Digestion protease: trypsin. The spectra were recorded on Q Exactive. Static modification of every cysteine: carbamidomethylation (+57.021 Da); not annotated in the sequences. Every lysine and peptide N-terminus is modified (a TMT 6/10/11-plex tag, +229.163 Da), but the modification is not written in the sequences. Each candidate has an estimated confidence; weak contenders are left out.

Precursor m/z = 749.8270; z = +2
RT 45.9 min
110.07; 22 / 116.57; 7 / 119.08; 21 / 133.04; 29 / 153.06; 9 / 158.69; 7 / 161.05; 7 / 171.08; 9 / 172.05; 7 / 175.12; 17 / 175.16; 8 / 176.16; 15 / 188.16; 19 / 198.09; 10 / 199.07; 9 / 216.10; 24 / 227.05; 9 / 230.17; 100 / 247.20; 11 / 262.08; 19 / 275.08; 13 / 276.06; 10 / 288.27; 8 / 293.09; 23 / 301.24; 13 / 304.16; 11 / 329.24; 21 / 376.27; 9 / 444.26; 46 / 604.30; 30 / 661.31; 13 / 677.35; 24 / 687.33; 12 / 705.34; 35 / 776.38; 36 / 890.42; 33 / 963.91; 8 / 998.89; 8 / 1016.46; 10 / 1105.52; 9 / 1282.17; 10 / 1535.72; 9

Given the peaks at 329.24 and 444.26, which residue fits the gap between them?
Subtraction gives 115.02, which matches the residue mass of aspartate (D) (115.03).

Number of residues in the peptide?
11 residues.

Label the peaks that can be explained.
* 293.09 = y(2) +CN
* 329.24 = b(1) +V
* 444.26 = b(2) +D
* 604.30 = b(3) +C
* 705.34 = b(4) +T
* 776.38 = b(5) +A
* 890.42 = b(6) +N
* 1105.52 = b(8) +TN
* 275.08 = y(2)-H2O
* 276.06 = y(2)-NH3
* 687.33 = b(4)-H2O
* 301.24 = a(1)
* 677.35 = a(4)
* 133.04 = imm. C(cam)
* 230.17 = intact tag

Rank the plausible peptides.
VDCTANTNTCN
Estimated probability: 0.99

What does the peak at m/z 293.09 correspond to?
m/z 293.09, ion y(2), the last 2 residues (CN), charge 1+.

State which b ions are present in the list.
b1, b2, b3, b4, b5, b6 and b8.

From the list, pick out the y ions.
y2.

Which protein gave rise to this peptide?
Protein disulfide-isomerase A3 (PDIA3, P30101), residues 83 to 93.